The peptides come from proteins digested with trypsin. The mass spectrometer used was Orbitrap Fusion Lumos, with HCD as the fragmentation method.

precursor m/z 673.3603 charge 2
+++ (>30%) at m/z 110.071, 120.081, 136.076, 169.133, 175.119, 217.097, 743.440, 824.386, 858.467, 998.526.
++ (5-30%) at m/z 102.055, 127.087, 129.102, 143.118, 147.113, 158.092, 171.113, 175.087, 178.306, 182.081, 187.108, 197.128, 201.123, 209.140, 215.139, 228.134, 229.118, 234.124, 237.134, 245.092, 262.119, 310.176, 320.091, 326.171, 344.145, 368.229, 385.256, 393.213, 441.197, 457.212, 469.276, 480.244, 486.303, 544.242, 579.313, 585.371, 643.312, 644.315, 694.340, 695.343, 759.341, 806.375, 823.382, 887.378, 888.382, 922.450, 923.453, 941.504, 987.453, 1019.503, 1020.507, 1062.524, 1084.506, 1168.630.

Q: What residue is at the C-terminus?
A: Arginine, i.e. R.

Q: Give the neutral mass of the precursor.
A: From (m/z − 1.00728) × 2 we get 1344.706 Da.

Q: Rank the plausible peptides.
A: IGIGM[Oxidation]DASVTPLR, 0.99

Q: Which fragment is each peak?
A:
m/z 175.119: y1 +R
m/z 385.256: y3 +PL
m/z 486.303: y4 +T
m/z 585.371: y5 +V
m/z 743.440: y7 +AS
m/z 858.467: y8 +D
m/z 1062.524: y10 +GM[Oxidation]
m/z 171.113: b2 +IG
m/z 158.092: y1-NH3
m/z 368.229: y3-NH3
m/z 469.276: y4-NH3
m/z 941.504: y9-CH4SO
m/z 998.526: y10-CH4SO
m/z 1168.630: y12-CH4SO
m/z 143.118: a2
m/z 228.134: internal GIG
m/z 320.091: internal GM[Oxidation]D
Probably co-isolated: FNPVEDVSM[Oxidation]YK (2+), giving y1 147.113, b2 262.119, y2 310.176, y3 457.212, y4 544.242, y5 643.312, y7 887.378